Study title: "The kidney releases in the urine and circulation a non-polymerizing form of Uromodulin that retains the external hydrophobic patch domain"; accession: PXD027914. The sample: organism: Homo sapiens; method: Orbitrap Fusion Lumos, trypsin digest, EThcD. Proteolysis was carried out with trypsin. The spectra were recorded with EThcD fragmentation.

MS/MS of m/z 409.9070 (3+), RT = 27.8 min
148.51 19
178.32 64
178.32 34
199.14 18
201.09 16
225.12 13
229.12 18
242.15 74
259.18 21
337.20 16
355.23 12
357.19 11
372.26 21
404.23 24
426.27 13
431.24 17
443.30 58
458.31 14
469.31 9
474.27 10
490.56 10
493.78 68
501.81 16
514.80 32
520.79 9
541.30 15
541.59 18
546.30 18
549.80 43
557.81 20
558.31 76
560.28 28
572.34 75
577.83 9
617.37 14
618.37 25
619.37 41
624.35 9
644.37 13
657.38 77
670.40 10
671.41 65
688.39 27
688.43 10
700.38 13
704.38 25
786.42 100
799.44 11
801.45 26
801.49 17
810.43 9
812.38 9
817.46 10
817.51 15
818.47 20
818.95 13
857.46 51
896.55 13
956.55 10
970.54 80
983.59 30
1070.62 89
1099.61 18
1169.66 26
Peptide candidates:
1) IQLAEVKPSSR 0.99
Error: +0.7 ppm
Bond coverage: 9 of 10
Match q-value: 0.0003
Residues whose order the peaks leave open: K7-P8
Matched peaks: 201.09 (internal AE), 225.12 (b2-NH3), 229.12 (internal EV), 242.15 (b2), 259.18 (c2), 337.20 (y6^2), 355.23 (b3), 372.26 (c3), 404.23 (p-NH3^3), 426.27 (b4), 443.30 (c4), 493.78 (y9^2), 549.80 (z10^2), 557.81 (y10^2), 558.31 (z5), 572.34 (c5), 657.38 (z6), 670.40 (c6-H), 671.41 (c6), 786.42 (z7), 857.46 (z8), 896.55 (c8), 970.54 (z9), 983.59 (c9), 1070.62 (c10), 1099.61 (z10+H)